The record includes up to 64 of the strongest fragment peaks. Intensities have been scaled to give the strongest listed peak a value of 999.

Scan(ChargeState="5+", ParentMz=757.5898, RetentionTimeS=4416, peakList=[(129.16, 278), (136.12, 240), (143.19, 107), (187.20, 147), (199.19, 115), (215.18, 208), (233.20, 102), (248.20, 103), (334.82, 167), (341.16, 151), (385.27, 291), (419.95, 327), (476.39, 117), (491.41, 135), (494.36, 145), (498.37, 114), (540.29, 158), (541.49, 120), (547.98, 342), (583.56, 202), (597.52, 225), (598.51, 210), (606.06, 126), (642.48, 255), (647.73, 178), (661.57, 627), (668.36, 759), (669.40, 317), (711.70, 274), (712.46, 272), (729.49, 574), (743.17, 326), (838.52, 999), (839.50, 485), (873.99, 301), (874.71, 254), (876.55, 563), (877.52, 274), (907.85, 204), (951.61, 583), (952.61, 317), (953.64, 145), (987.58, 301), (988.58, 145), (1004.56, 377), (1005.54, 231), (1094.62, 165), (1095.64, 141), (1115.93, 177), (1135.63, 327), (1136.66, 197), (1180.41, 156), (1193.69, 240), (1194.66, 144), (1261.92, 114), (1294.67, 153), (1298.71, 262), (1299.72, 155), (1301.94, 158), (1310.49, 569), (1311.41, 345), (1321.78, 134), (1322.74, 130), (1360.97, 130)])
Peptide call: AGAKPDQIGIITPYEGQRSYLVQYMQFSGSLHTK (prob. 99%)
PTMs: none | Elemental formula: C170H263N45O51S | Matched intensity: 65% | Cleavages seen: 19 of 33 | Measured neutral mass: 3782.913 Da | Stretches of unproven order: A1-G2, A3-D6, I8-G9, G16-Q23, G29-S30, T33-K34
Ions assigned: 129.16: b(2), 136.12: imm(Y), 248.20: y(2), 334.82: b(7)++, 385.27: y(3), 419.95: b(9)++, 476.39: b(10)++, 498.37: y(4), 540.29: b(6), 583.56: b(12)++, 642.48: y(6), 668.36: b(7), 669.40: b(7) 13C, 729.49: y(7), 838.52: b(9), 839.50: b(9) 13C, 873.99: y(22)+++, 876.55: y(8), 877.52: y(8) 13C, 907.85: y(23)+++, 951.61: b(10), 952.61: b(10) 13C, 987.58: y(9)-NH3, 988.58: y(9)-NH3 13C, 1004.56: y(9), 1005.54: y(9) 13C, 1115.93: y(19)++, 1135.63: y(10), 1136.66: y(10) 13C, 1180.41: y(20)++, 1261.92: y(21)++, 1298.71: y(11), 1299.72: y(11) 13C, 1310.49: y(22)++, 1360.97: y(23)++

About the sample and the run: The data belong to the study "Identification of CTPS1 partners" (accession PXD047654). The origin of the sample is Homo sapiens. The sample: strain: HEK293T; material: cells; extract: GFP-Trap immunoprecipitate, on-bead tryptic digest. Protease for the digest: trypsin. Spectra from Orbitrap Fusion, fragmentation method HCD. Expect fragment mass errors of up to 0.5 m/z.